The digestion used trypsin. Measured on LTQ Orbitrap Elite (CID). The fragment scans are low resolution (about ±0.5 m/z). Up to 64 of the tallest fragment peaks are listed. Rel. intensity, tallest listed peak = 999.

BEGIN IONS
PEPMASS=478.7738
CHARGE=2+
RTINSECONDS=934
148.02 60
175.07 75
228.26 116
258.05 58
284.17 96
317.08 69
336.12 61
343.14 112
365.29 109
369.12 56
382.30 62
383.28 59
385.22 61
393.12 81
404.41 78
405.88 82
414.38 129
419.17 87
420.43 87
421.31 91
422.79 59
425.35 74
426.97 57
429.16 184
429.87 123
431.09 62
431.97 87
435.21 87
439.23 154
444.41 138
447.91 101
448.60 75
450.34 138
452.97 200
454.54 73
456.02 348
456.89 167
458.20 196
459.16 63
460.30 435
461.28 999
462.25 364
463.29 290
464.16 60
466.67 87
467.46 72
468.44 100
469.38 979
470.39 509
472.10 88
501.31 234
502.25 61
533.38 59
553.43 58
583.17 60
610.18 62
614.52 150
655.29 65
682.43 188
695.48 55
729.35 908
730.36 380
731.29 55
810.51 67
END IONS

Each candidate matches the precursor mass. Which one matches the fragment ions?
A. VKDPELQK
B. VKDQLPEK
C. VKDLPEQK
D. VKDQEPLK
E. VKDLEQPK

The answer is C. Matched b and y ions by option: 9 for A, 8 for B, 13 for C, 8 for D and 10 for E.

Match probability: 99%
Fragment ions:
469.38  precursor-H2O++
729.35  y6
730.36  y6 13C
501.31  y4
682.43  b6
439.23  b4-NH3
614.52  y5
228.26  b2
343.14  b3
365.29  y6++
405.88  b7++
404.41  y3
810.51  b7
502.25  y4 13C
553.43  b5